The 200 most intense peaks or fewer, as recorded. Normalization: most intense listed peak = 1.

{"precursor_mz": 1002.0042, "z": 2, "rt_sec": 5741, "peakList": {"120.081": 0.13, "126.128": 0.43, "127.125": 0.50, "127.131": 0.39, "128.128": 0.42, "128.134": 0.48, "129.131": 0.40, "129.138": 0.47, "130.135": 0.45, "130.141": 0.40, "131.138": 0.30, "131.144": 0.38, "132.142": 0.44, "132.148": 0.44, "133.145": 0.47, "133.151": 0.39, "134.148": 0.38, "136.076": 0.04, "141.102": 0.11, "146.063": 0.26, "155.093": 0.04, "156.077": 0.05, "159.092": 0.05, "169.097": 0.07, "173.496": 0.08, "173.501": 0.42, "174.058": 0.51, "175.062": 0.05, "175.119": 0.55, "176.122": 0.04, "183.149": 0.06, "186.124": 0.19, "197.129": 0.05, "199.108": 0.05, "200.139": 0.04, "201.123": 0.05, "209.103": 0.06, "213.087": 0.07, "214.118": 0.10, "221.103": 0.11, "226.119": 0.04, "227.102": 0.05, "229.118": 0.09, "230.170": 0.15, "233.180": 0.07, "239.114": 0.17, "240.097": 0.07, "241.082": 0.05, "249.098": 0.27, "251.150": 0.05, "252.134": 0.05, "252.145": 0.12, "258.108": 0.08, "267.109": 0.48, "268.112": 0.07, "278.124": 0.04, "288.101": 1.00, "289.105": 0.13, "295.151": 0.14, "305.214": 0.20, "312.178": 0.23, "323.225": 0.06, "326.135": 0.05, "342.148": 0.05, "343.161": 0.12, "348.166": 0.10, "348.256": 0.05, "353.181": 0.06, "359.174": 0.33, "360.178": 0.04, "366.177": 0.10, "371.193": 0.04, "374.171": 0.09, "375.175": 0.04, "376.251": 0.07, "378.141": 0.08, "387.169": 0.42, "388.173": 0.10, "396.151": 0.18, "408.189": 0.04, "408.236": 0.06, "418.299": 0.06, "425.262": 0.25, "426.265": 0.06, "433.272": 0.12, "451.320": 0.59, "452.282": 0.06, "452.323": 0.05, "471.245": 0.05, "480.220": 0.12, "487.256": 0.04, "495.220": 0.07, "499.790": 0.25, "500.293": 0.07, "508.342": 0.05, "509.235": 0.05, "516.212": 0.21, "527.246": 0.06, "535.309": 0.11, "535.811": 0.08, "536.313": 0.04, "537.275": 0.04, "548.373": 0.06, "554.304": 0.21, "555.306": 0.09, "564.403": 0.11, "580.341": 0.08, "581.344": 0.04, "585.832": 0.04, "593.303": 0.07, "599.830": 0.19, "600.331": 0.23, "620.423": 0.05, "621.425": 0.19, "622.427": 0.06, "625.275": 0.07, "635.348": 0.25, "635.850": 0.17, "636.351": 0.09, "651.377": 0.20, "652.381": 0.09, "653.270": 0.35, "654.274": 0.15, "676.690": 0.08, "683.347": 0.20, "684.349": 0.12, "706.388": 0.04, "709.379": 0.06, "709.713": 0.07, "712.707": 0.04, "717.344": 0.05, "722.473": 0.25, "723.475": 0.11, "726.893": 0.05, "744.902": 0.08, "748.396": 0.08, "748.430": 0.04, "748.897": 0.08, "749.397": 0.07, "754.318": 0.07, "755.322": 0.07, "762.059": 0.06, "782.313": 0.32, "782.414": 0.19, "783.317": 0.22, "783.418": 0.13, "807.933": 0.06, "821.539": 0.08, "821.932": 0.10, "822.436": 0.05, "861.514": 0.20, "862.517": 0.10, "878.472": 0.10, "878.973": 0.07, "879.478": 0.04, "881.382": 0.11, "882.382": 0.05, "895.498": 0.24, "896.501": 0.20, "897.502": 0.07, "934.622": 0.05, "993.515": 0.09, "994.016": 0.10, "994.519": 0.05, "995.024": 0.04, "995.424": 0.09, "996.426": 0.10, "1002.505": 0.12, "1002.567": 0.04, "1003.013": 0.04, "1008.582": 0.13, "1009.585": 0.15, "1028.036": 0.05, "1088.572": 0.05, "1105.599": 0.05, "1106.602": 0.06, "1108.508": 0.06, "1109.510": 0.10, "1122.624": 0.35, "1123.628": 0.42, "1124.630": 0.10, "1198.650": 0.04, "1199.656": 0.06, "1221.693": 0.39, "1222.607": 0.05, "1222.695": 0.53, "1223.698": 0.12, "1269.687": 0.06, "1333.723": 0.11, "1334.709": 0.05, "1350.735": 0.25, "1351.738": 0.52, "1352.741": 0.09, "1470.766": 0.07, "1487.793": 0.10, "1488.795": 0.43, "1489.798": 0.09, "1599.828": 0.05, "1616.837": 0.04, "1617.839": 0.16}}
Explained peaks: 175.119 is y1+, 312.178 is y2+, 425.262 is y3+, 554.304 is y4+, 683.347 is y5+, 782.414 is y6+, 895.498 is y7+, 1008.582 is y8+, 1122.624 is y9+, 1221.693 is y10+, 1350.735 is y11+, 1487.793 is y12+, 1616.837 is y13+, 174.058 is b1+, 288.101 is b2+, 387.169 is b3+, 516.212 is b4+, 653.270 is b5+, 782.313 is b6+, 881.382 is b7+, 995.424 is b8+, 1108.508 is b9+, 295.151 is y2-NH3+, 408.236 is y3-NH3+, 537.275 is y4-NH3+, 878.472 is y7-NH3+, 1105.599 is y9-NH3+, 1470.766 is y12-NH3+, 146.063 is a1+, 359.174 is a3+, 625.275 is a5+, 754.318 is a6+, 186.124 is int NV-CO, 201.123 is int VE-CO, 214.118 is int NV, 229.118 is int VE, 239.114 is int EH-CO, 249.098 is int EH-H2O, 251.150 is int IH, 267.109 is int EH, 343.161 is int NVE, 348.166 is int VEH-H2O, 366.177 is int VEH, 378.141 is int EHE-H2O, 396.151 is int EHE, 471.245 is int LVEE, 480.220 is int NVEH, 495.220 is int VEHE, 509.235 is int EEIH, 126.128 is reporter ion, 127.125 is reporter ion, 127.131 is reporter ion, 128.128 is reporter ion, 128.134 is reporter ion, 129.131 is reporter ion, 129.138 is reporter ion, 130.135 is reporter ion, 130.141 is reporter ion, 131.138 is reporter ion, 131.144 is reporter ion, 132.142 is reporter ion, 132.148 is reporter ion, 133.145 is reporter ion, 133.151 is reporter ion, 134.148 is reporter ion, 175.062 is b1+ isotope, 176.122 is y1+ isotope, 268.112 is int EH isotope, 289.105 is b2+ isotope, 360.178 is a3+ isotope, 388.173 is b3+ isotope, 426.265 is y3+ isotope, 555.306 is y4+ isotope, 654.274 is b5+ isotope, 684.349 is y5+ isotope, 783.317 is b6+ isotope, 783.418 is y6+ isotope, 879.478 is y7-NH3+ isotope, 882.382 is b7+ isotope, 896.501 is y7+ isotope, 897.502 is y7+ 2nd isotope, 996.426 is b8+ isotope, 1009.585 is y8+ isotope, 1106.602 is y9-NH3+ isotope, 1123.628 is y9+ isotope, 1124.630 is y9+ 2nd isotope, 1222.695 is y10+ isotope, 1223.698 is y10+ 2nd isotope
Leading candidate: (+42.01)-MNVEHEVNLLVEEIHR [99%]
Mods: acetylation on the N-terminus
Formula: C86H139N25O28S
Theoretical neutral mass: 2001.9942 Da
Precursor error: -0.2 ppm
Explained intensity: 64%
Bond coverage: 15 of 15
From protein: Costars family protein ABRACL (Abracl, A6JP92)
Residues: 10-25
Species: Rattus norvegicus
Observed mass: 2001.994 Da
Order not fixed by the main ion series: none

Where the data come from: The sample was obtained from Rattus norvegicus. Recorded for this sample: material: whole brain. The protein sample was treated with trypsin for digestion. Instrument and fragmentation method: Orbitrap Fusion, HCD.